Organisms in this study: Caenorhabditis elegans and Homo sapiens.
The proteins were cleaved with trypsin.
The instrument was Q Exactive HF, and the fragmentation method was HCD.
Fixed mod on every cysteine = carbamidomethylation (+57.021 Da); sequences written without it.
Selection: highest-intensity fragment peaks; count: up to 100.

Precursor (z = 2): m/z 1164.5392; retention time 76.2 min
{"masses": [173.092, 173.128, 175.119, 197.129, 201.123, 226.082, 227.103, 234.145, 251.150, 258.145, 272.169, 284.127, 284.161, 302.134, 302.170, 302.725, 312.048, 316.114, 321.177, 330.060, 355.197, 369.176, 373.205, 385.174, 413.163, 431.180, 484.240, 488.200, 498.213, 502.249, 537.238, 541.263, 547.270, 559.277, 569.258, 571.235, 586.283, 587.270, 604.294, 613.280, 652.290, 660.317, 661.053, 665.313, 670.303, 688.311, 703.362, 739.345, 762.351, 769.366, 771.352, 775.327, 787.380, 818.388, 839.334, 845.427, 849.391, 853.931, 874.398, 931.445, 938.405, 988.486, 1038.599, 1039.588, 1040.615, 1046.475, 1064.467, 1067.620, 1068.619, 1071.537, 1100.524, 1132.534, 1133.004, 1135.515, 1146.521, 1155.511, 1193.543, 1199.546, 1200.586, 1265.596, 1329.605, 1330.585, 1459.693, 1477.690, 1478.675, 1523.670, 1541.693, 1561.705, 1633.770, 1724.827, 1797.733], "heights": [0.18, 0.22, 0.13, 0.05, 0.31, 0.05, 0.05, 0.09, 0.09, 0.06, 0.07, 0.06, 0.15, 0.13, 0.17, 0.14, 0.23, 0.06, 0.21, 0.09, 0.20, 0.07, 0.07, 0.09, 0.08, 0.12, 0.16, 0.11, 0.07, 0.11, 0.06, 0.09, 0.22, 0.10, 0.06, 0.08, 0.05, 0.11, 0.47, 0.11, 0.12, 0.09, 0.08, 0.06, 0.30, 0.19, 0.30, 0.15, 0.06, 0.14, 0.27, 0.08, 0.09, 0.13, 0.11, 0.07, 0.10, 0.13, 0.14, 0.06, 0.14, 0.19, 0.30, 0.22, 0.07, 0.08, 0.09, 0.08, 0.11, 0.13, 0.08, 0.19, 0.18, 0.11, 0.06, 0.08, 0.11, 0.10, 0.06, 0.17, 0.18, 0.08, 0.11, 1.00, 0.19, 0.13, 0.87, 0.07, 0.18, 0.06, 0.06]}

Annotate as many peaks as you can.
234.145 → y2 +SK
321.177 → y3 +S
547.270 → y5 +PE
604.294 → y6 +G
703.362 → y7 +V
818.388 → y8 +D
988.486 → y10 +GL
1329.605 → y13 +GHM(ox)
665.313 → y13 2+
1541.693 → y15 +PD
771.352 → y15 2+
849.391 → y17 2+ +GV
1064.467 → y21 2+
201.123 → b2 +TV
302.170 → b3 +T
373.205 → b4 +A
502.249 → b5 +E
688.311 → b7 +EG
787.380 → b8 +V
1193.543 → b12
586.283 → y6-H2O
587.270 → y6-NH3
1071.537 → y11-CH4SO
1477.690 → y15-CH4SO
1523.670 → y15-H2O
739.345 → y15-CH4SO 2+
1633.770 → y17-CH4SO
284.161 → b3-H2O
355.197 → b4-H2O
484.240 → b5-H2O
613.280 → b6-H2O
670.303 → b7-H2O
769.366 → b8-H2O
1561.705 → b16-CH4SO
173.128 → a2
660.317 → a7
1132.534 → prec-CH4SO 2+
173.092 → int. TA
197.129 → int. VP
227.103 → int. PE
302.134 → int. TAE
316.114 → int. EEG
369.176 → int. GVPD
431.180 → int. TAEE

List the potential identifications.
TVTAEEGVPDGHM(ox)GLDVGPESSK
Certainty: 99%
Lower-ranked matches: nothing close

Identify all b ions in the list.
b2, b3, b4, b5, b7, b8 and b12.

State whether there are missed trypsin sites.
No site was missed.